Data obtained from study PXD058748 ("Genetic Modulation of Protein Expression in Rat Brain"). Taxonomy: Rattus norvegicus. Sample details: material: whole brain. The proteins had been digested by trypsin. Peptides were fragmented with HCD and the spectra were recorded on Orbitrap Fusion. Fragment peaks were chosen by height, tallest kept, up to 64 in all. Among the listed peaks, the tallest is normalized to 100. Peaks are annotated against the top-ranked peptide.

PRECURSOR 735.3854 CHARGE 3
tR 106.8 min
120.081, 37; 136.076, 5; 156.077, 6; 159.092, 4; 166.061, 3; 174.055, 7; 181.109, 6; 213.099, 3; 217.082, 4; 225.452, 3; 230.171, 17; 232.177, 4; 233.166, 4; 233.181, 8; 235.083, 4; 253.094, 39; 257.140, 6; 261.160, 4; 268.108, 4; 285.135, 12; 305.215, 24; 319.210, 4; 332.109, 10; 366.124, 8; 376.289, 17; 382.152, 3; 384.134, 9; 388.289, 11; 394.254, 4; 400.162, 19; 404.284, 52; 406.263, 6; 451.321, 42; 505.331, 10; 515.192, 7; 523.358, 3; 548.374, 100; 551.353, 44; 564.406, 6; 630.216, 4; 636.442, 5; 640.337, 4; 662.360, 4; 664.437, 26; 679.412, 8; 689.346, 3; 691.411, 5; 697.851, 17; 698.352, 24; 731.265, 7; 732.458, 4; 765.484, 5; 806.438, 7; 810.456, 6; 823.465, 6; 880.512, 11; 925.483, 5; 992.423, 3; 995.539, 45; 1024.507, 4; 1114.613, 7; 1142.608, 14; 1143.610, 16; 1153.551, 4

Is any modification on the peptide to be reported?
Yes; a TMTpro tag on the N-terminus and a TMTpro tag on K13.

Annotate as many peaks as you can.
451.321 (y1 +K(tmtpro)), 548.374 (y2 +P), 679.412 (y3 +M), 810.456 (y4 +M), 925.483 (y5 +D), 404.284 (b1 +(tmtpro)-V), 551.353 (b2 +F), 664.437 (b3 +I), 765.484 (b4 +T), 880.512 (b5 +D), 995.539 (b6 +D), 1142.608 (b7 +F), 640.337 (b8++ +H), 697.851 (b9++ +D), 376.289 (a1), 523.358 (a2), 636.442 (a3), 1114.613 (a7), 217.082 (internal-TD), 233.166 (internal-FI-CO), 253.094 (internal-HD), 257.140 (internal-FH-CO), 261.160 (internal-FI), 285.135 (internal-FH), 332.109 (internal-TDD), 384.134 (internal-HDM), 400.162 (internal-DFH), 515.192 (internal-DDFH), 120.081 (F immonium), 305.215 (tag ion), 698.352 (b9++ isotope), 1143.610 (b7 isotope)

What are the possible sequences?
(tmtpro)-VFITDDFHDMMPK(tmtpro) (very high, 99%)

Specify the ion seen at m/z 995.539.
The signal at m/z 995.539 is annotated b6: the first 6 residues (VFITDD), charge 1+.

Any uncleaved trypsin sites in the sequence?
It has none.